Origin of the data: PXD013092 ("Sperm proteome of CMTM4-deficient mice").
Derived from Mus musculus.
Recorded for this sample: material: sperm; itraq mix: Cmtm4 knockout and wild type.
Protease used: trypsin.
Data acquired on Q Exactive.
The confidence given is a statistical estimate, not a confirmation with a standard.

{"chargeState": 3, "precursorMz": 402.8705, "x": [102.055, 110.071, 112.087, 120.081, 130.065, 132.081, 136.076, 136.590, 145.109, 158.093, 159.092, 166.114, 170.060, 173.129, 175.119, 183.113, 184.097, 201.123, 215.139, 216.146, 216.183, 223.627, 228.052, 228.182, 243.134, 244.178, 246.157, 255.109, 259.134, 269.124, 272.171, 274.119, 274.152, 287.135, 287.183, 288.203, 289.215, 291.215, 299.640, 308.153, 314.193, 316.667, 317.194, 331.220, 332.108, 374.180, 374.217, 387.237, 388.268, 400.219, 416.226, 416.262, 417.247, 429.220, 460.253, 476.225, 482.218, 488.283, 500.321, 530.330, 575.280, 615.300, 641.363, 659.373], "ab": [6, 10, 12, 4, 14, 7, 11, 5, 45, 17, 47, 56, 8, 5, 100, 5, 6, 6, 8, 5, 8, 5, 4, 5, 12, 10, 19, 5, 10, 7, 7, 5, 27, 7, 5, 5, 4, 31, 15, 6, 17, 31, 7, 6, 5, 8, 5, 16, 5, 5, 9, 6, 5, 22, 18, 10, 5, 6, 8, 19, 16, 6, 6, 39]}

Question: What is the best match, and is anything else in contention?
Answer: (+144.10)-VTDDWDRR
P(correct): 99%
Competing matches: n/a

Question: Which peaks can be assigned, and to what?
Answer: 112.087 is immonium R-NH3; 145.109 is cleaved tag; 158.093 is y1-NH3; 159.092 is immonium W; 166.114 is y2++; 175.119 is y1; 216.183 is a1; 223.627 is y3++; 244.178 is b1; 308.153 is y4-NH3++; 314.193 is y2-NH3; 316.667 is y4++; 331.220 is y2; 332.108 is int(TDD); 374.180 is y5++; 429.220 is y3-NH3; 460.253 is b3; 482.218 is y7++; 575.280 is b4; 615.300 is y4-NH3